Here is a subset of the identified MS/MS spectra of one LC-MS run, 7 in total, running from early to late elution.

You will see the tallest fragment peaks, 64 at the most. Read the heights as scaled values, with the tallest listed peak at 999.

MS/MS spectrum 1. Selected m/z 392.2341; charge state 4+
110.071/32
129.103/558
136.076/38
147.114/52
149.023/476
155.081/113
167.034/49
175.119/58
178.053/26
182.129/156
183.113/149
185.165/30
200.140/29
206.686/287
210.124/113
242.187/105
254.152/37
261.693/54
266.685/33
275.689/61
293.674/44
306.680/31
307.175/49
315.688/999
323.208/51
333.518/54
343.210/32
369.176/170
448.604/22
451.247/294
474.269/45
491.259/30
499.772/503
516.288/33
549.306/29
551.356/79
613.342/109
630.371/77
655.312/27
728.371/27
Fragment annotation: 175.119 is y1 | 630.371 is y5 | 315.688 is y5++ | 451.247 is y8++ | 499.772 is y9++ | 333.518 is y9+++ | 549.306 is y10++ | 516.288 is y4-NH3 | 306.680 is y5-H2O++ | 307.175 is y5-NH3++ | 728.371 is y6-NH3 | 491.259 is y9-NH3++ | 210.124 is b2-H2O | 323.208 is b3-H2O | 551.356 is b5-NH3 | 275.689 is b5-H2O++ | 200.140 is a2 | 155.081 is int(PG) | 242.187 is int(LK) | 254.152 is int(VPG) | 369.176 is int(PGVD)
Sequence: QVLKVPGVDPTRTR
Match confidence: 90%
Could also be: n/a
Chemical formula: C68H120N22O20; Measured neutral mass: 1564.907 Da

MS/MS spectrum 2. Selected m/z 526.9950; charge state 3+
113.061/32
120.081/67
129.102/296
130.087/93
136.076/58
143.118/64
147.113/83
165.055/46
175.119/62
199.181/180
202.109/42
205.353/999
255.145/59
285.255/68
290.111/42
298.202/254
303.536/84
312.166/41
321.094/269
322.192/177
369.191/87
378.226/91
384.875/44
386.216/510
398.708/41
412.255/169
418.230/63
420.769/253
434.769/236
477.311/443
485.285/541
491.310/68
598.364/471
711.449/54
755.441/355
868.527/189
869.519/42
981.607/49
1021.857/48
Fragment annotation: 175.119 is y1 | 386.216 is y4 | 485.285 is y5 | 598.364 is y6 | 711.449 is y7 | 755.441 is b6 | 378.226 is b6++ | 868.527 is b7 | 434.769 is b7++ | 981.607 is b8 | 491.310 is b8++ | 255.145 is y2-NH3 | 312.166 is y3-NH3 | 369.191 is y4-NH3 | 199.181 is a2
Sequence: ILRKEDIIIVGGPR
Match confidence: 90%
Could also be: n/a
Chemical formula: C71H127N21O19; Measured neutral mass: 1577.963 Da

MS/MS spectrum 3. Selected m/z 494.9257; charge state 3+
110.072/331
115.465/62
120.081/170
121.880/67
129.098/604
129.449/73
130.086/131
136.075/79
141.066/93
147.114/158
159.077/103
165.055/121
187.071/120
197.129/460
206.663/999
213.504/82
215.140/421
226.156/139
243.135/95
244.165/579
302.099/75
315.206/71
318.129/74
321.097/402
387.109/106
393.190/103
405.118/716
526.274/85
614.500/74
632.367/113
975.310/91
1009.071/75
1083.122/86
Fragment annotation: 147.114 is y1 | 244.165 is y2 | 315.206 is y3 | 632.367 is y6 | 243.135 is b2 | 130.086 is y1-NH3 | 226.156 is y2-H2O | 215.140 is a2 | 302.099 is int(DAD) | 110.072 is imm. H | 120.081 is imm. F
Sequence: ELADADVHGFLAPK
Match confidence: 90%
Could also be: n/a
Chemical formula: C67H103N17O21; Measured neutral mass: 1481.755 Da

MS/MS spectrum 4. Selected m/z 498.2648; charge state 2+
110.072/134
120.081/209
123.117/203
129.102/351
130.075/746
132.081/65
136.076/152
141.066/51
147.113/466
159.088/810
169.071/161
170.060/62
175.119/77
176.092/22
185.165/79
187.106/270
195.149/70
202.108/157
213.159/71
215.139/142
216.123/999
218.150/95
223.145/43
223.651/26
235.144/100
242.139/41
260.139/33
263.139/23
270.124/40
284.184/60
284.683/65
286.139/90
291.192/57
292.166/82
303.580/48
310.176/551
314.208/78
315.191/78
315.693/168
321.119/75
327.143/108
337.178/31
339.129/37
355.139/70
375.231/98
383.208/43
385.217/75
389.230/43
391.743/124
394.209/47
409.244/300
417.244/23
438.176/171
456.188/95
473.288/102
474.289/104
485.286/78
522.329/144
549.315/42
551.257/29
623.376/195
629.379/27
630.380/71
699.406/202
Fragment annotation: 147.113 is y1 | 310.176 is y2 | 409.244 is y3 | 522.329 is y4 | 623.376 is y5 | 129.102 is y1-H2O | 292.166 is y2-H2O | 355.139 is b3-H2O | 456.188 is b4-H2O | 314.208 is int(TIV) | 136.076 is imm. Y
Sequence: EGWTIVYK
Match confidence: 99%
Could also be: n/a
Chemical formula: C48H70N10O13; Measured neutral mass: 994.515 Da

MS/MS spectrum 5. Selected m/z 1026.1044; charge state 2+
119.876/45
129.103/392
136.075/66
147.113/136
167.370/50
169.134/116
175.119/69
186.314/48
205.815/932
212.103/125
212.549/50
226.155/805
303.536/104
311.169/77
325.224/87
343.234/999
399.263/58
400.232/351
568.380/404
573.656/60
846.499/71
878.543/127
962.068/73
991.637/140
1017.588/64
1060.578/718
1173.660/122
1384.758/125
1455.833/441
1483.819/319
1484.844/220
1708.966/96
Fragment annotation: 147.113 is y1 | 343.234 is y3 | 568.380 is y5 | 878.543 is y8 | 991.637 is y9 | 400.232 is b3 | 1060.578 is b9 | 1173.660 is b10 | 1384.758 is b12 | 1483.819 is b13 | 1708.966 is b15 | 129.103 is y1-H2O | 325.224 is y3-H2O | 1455.833 is a13 | 1017.588 is parent-NH3++ | 212.103 is int(PN) | 226.155 is int(PK) | 311.169 is int(PNV) | 136.075 is imm. Y
Sequence: RKDGILYVDIPNVPKPVK
Match confidence: 90%
Could also be: n/a
Chemical formula: C95H159N25O25; Measured neutral mass: 2050.194 Da

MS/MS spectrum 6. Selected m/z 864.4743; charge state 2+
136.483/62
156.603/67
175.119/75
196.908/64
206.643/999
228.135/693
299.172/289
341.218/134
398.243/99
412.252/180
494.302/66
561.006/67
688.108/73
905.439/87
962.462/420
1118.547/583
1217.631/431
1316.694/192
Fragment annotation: 175.119 is y1 | 905.439 is y9 | 962.462 is y10 | 1118.547 is y12 | 1217.631 is y13 | 1316.694 is y14 | 228.135 is b2 | 341.218 is b3 | 412.252 is b4 | 494.302 is b5-NH3 | 299.172 is int(NIA)
Sequence: INIAVVGVGGSGNNTISR
Match confidence: 90%
Could also be: n/a
Chemical formula: C72H126N24O25; Measured neutral mass: 1726.934 Da

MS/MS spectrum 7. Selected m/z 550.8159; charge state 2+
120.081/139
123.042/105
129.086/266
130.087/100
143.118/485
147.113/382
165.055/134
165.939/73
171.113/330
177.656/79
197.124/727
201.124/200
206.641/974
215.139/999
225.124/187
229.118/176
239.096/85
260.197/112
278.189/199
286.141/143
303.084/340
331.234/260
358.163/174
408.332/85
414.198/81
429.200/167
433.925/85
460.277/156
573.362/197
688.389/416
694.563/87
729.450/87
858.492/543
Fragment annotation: 147.113 is y1 | 260.197 is y2 | 331.234 is y3 | 460.277 is y4 | 573.362 is y5 | 688.389 is y6 | 858.492 is y8 | 130.087 is y1-NH3 | 225.124 is b2-H2O | 215.139 is a2 | 286.141 is int(GLD) | 358.163 is int(DIE) | 429.200 is int(DIEA)
Sequence: ELGLDIEALK
Match confidence: 99%
Could also be: n/a
Chemical formula: C49H85N11O17; Measured neutral mass: 1099.617 Da

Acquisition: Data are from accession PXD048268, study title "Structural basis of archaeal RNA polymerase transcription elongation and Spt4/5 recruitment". Organism: Pyrococcus furiosus. Experimental condition: material: His-tag affinity eluate from cell lysate; genotype: His-tagged rpoD (RNA polymerase subunit D); treatment: pulldown bait: His-tagged RNA polymerase; time: 12 hours growth; medium: half-strength SME with yeast extract, peptone, pyruvate; setting: 95 °C, anaerobic. Protein cleavage by trypsin. Instrument used: Q Exactive HF.